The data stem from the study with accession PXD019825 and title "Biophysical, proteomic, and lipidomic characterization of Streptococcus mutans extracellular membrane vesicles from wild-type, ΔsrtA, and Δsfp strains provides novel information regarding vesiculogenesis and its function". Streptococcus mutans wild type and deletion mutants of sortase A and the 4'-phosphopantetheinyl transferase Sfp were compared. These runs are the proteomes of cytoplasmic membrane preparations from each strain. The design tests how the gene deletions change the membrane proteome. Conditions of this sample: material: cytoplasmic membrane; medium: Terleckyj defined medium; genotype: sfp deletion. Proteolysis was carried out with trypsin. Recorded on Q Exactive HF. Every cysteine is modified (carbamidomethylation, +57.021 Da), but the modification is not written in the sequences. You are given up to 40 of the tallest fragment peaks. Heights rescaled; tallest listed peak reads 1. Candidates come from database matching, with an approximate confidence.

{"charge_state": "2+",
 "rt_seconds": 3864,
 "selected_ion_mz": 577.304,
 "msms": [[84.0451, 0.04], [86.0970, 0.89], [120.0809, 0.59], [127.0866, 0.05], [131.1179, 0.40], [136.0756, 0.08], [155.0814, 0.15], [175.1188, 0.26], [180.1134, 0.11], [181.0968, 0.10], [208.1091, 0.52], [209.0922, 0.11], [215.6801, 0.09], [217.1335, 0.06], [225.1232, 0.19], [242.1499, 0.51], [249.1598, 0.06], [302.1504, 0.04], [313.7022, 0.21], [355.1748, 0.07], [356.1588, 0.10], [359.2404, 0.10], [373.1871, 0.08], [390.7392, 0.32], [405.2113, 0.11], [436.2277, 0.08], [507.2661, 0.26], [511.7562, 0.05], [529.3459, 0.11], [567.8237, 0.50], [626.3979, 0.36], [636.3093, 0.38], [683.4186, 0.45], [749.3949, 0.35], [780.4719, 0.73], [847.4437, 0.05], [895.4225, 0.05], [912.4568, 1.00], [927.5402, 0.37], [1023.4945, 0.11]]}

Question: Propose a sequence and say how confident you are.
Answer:
  LQYLEAFNR	99%

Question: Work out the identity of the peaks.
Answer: y1 175.1188, y3 436.2277, y4 507.2661, y5 636.3093, y6 749.3949, y7 912.4568, b2 242.1499, b3 405.2113, y7-NH3 895.4225, y8-NH3 1023.4945, y8-H2O²⁺ 511.7562, b2-NH3 225.1232, Imm-E-H2O 84.0451, Imm-L/I 86.0970, Imm-F 120.0809, Imm-Y 136.0756
Another precursor seems to contribute: QPFPGPGLAIR, 2+, precursor 576.83. Ions: y3 359.2404, b3 373.1871, y5 529.3459, y6 626.3979, y7 683.4186, y8 780.4719, y9 927.5402